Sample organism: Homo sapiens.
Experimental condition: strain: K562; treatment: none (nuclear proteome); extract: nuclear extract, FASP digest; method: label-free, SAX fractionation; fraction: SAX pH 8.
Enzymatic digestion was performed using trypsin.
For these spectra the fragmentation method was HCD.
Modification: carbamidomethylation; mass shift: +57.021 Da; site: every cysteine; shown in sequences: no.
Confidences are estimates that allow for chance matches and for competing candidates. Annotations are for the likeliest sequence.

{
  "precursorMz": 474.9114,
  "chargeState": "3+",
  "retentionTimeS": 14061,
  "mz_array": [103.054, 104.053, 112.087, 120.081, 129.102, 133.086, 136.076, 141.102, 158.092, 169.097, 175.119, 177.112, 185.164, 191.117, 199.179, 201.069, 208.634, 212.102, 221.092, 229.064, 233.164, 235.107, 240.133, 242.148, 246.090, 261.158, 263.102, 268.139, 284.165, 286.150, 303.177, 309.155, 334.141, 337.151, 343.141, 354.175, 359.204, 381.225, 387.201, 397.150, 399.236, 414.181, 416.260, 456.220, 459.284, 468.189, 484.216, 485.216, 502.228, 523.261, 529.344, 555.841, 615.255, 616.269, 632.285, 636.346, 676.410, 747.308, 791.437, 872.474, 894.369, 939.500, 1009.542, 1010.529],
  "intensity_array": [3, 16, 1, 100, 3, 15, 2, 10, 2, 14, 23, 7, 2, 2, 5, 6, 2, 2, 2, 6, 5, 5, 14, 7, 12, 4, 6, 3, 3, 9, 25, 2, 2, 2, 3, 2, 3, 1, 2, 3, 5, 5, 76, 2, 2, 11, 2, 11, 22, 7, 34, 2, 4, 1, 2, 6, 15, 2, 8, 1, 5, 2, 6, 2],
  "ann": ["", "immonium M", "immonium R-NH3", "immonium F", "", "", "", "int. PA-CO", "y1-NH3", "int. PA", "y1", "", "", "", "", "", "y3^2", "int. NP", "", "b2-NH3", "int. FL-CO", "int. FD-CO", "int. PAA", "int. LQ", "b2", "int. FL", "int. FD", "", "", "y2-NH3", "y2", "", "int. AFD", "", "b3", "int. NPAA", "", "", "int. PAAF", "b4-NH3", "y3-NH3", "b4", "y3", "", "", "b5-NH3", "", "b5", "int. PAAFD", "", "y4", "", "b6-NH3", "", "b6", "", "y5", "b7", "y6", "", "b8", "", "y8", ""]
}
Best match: MNPAAFDFLLQR, firm, 99%
Mods: none | Chemical formula: C65H99N17O17S | Precursor mass error: -0.1 ppm | Share of listed intensity explained: 85% | Taxon: Homo sapiens | Order not fixed by the main ion series: M1-N2